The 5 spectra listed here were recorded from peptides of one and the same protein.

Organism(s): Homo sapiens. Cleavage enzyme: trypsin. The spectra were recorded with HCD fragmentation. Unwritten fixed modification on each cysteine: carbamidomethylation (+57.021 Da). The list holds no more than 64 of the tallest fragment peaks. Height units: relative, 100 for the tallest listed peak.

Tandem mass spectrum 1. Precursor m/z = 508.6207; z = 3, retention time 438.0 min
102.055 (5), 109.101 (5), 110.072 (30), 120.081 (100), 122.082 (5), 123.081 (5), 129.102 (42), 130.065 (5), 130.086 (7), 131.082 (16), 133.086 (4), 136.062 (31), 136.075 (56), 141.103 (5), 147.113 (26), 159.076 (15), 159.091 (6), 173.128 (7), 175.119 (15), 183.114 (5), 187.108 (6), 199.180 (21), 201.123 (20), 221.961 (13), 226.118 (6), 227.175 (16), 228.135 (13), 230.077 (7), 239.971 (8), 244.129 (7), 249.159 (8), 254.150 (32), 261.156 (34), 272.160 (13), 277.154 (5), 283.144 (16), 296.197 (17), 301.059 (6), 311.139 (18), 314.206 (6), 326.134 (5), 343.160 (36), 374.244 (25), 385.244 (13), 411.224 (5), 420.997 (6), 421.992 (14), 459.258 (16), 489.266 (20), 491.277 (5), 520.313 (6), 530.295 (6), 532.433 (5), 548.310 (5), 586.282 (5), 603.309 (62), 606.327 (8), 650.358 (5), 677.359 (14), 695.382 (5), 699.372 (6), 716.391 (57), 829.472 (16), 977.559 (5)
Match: ASLLYFILNDLNK
ID confidence: secure, 99%
Interpreted peaks: {"immonium F": 120.081, "y5": 603.309, "y6": 716.391, "immonium Y": 136.075, "y1-H2O": 129.102, "int. LND": 343.160, "y2": 261.156, "b3-H2O": 254.150, "y1": 147.113, "int. FIL": 374.244, "int. LL-CO": 199.180, "int. SL": 201.123, "y4": 489.266, "int. YF": 311.139, "int. SLL-H2O": 296.197, "int. YF-CO": 283.144, "y7": 829.472, "y2(2+)": 131.082, "int. LL": 227.175, "b2": 159.076, "b6-H2O": 677.359, "b3": 272.160, "b4": 385.244, "int. LN": 228.135, "int. LY-CO": 249.159, "y1-NH3": 130.086, "y2-NH3": 244.129, "int. SL-CO": 173.128, "int. ND": 230.077, "y6-NH3": 699.372, "b5-H2O": 530.295, "int. SLL": 314.206, "a5": 520.313, "int. LY": 277.154, "b5": 548.310, "y5-NH3": 586.282, "int. SL-H2O": 183.114, "b6": 695.382}

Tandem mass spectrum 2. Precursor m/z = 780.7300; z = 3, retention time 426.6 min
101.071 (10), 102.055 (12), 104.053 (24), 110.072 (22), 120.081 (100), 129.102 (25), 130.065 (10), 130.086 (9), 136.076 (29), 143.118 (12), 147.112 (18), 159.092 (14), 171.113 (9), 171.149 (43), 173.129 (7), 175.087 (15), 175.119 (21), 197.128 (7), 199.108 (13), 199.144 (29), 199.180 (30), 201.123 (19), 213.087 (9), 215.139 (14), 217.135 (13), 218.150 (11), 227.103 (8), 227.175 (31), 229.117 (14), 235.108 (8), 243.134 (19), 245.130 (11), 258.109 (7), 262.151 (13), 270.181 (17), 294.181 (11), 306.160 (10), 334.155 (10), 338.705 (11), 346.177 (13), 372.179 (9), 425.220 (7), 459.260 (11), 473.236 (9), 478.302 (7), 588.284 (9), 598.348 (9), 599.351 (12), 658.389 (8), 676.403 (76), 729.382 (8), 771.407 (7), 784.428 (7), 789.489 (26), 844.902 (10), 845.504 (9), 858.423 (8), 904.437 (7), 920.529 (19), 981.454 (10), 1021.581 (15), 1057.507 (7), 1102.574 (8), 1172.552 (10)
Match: ILLEEMEQADFTMLPTFIAK
ID confidence: probable, 90%
Interpreted peaks: {"immonium F": 120.081, "y6": 676.403, "b2": 227.175, "a2": 199.180, "y7": 789.489, "y1-H2O": 129.102, "immonium M": 104.053, "y8": 920.529, "y2-NH3": 201.123, "int. LE": 243.134, "y1": 147.112, "y9": 1021.581, "int. LE-CO": 215.139, "int. TML": 346.177, "int. PT": 199.108, "immonium E": 102.055, "y6(2+)": 338.705, "int. LPTF": 459.260, "int. ML": 245.130, "y2": 218.150, "immonium Q": 101.071, "b10": 1172.552, "int. PT-CO": 171.113, "y1-NH3": 130.086, "int. LEE": 372.179, "b5": 598.348, "b7": 858.423, "y6-H2O": 658.389, "b6": 729.382, "y4": 478.302, "int. EQ": 258.109}

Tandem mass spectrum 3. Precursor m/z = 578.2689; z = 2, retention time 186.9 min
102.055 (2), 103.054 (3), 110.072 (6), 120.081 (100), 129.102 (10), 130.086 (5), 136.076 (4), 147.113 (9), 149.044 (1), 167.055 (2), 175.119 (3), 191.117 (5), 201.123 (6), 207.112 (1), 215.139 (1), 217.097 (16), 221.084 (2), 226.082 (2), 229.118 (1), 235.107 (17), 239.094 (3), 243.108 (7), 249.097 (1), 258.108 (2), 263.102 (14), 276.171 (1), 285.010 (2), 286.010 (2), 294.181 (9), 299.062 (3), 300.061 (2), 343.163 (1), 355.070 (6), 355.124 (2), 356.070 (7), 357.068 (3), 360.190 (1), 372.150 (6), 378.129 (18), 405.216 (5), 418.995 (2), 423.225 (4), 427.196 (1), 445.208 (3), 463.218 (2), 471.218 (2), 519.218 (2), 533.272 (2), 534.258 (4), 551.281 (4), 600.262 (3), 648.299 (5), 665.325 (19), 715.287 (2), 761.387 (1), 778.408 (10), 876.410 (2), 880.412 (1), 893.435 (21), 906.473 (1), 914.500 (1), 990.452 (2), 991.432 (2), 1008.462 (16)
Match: FDDINQEFK
ID confidence: secure, 99%
Interpreted peaks: {"immonium F": 120.081, "y7": 893.435, "y5": 665.325, "b3": 378.129, "a2": 235.107, "y8": 1008.462, "b2": 263.102, "y1-H2O": 129.102, "y6": 778.408, "y2": 294.181, "y1": 147.113, "int. NQ": 243.108, "int. DI-CO": 201.123, "int. NQE": 372.150, "y1-NH3": 130.086, "y3-H2O": 405.216, "y5-NH3": 648.299, "y4-NH3": 534.258, "y3": 423.225, "y4": 551.281, "y4-H2O": 533.272, "int. QE": 258.108, "y8-H2O": 990.452, "int. DINQ": 471.218, "y7-NH3": 876.410, "immonium E": 102.055, "int. NQEF": 519.218, "int. DIN": 343.163, "y6-NH3": 761.387, "y2-H2O": 276.171, "int. DI": 229.118}

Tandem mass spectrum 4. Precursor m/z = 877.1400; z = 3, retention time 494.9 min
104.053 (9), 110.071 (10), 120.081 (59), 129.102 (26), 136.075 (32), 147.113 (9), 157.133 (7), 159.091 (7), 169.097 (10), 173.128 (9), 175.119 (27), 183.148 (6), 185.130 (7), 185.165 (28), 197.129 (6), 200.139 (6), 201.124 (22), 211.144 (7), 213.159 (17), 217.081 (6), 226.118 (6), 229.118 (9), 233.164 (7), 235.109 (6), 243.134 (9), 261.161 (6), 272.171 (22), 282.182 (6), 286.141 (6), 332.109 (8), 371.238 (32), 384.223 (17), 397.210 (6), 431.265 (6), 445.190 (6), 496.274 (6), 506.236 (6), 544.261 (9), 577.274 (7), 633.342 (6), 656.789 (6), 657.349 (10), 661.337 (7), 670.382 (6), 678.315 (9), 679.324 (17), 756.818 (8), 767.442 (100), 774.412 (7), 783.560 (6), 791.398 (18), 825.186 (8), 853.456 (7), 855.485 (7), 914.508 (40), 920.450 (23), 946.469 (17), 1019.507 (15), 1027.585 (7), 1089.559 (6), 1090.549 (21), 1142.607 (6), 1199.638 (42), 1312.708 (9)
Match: IVTDDLPVFM(+15.99)GLIGDLFPALDVPR
ID confidence: secure, 99%
Interpreted peaks: {"y7": 767.442, "immonium F": 120.081, "y11": 1199.638, "y8": 914.508, "y3": 371.238, "a2": 185.165, "y1": 175.119, "y2": 272.171, "int. VT": 201.124, "y7(2+)": 384.223, "b2": 213.159, "b6": 657.349, "int. PA": 169.097, "b5": 544.261, "y12": 1312.708, "int. VT-CO": 173.128, "int. DL": 229.118, "immonium M": 104.053, "int. TDD": 332.109, "y9": 1027.585, "int. LF-CO": 233.164, "b8": 853.456, "int. PVFM(+15.99)GL": 661.337, "int. AL": 185.130, "int. AL-CO": 157.133, "int. LP": 211.144, "int. TD": 217.081, "int. IGD": 286.141, "int. PAL": 282.182, "y6": 670.382, "int. PV": 197.129, "int. PALD": 397.210, "y10": 1142.607, "int. PALDV": 496.274, "int. LP-CO": 183.148, "int. LF": 261.161, "int. TDDL": 445.190}

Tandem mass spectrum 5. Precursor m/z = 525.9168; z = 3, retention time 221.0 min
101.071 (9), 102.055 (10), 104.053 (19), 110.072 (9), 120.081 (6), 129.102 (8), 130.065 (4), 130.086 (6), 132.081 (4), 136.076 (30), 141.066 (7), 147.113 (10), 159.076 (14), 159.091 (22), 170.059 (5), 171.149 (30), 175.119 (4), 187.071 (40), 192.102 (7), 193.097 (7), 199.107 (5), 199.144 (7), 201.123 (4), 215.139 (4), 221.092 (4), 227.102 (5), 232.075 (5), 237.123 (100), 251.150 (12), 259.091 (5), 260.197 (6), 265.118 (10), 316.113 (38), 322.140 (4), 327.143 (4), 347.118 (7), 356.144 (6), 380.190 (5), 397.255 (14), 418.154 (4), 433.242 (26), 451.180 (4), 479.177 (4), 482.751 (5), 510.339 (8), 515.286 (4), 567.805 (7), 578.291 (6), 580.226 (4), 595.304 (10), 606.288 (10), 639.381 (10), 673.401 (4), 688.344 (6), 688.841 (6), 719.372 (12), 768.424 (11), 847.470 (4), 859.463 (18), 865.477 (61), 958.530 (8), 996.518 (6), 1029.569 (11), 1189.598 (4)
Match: TYGEEMPEEIHLK
ID confidence: secure, 99%
Interpreted peaks: {"a2": 237.123, "y7": 865.477, "int. GE": 187.071, "int. GEE": 316.113, "immonium Y": 136.076, "y7(2+)": 433.242, "immonium M": 104.053, "y3": 397.255, "int. GE-CO": 159.076, "int. PEEIHL": 719.372, "int. IH": 251.150, "y6": 768.424, "immonium E": 102.055, "y1": 147.113, "int. PEEIH": 606.288, "b2": 265.118, "y5": 639.381, "immonium H": 110.072, "y1-H2O": 129.102, "y4": 510.339, "int. YG-CO": 193.097, "y2": 260.197, "y1-NH3": 130.086, "int. PEE": 356.144, "y8": 996.518, "int. PE-CO": 199.107, "int. EE": 259.091, "int. PE": 227.102, "int. EIH": 380.190, "int. YG": 221.092, "y7-H2O": 847.470, "b3": 322.140, "int. YGEE": 479.177, "b5": 580.226, "b4": 451.180}

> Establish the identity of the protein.
Dynein axonemal heavy chain 17 (DNAH17, Q9UFH2).